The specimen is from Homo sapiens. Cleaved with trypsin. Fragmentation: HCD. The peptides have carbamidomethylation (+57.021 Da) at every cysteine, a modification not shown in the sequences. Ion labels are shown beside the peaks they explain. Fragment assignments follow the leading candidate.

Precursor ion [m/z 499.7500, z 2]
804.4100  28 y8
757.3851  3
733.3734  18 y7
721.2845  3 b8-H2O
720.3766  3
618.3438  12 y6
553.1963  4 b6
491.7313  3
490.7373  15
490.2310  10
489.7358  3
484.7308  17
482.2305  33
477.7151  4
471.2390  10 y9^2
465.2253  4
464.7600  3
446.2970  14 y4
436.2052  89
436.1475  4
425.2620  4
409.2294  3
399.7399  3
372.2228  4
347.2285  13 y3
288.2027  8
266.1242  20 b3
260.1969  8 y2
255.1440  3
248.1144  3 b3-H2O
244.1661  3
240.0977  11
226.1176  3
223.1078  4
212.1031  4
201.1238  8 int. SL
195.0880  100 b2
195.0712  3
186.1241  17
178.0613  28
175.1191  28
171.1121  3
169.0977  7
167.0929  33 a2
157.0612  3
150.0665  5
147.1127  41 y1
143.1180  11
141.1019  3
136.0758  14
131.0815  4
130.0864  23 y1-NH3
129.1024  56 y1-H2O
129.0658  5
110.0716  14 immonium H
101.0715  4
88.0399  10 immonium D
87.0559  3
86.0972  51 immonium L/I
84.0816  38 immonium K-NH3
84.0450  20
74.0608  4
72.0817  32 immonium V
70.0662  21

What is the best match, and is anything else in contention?
1) GHAN(+0.98)GDVSLK, 99%

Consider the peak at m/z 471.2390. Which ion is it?
m/z 471.2390: y9^2, the last 9 residues (HANGDVSLK), charge 2+.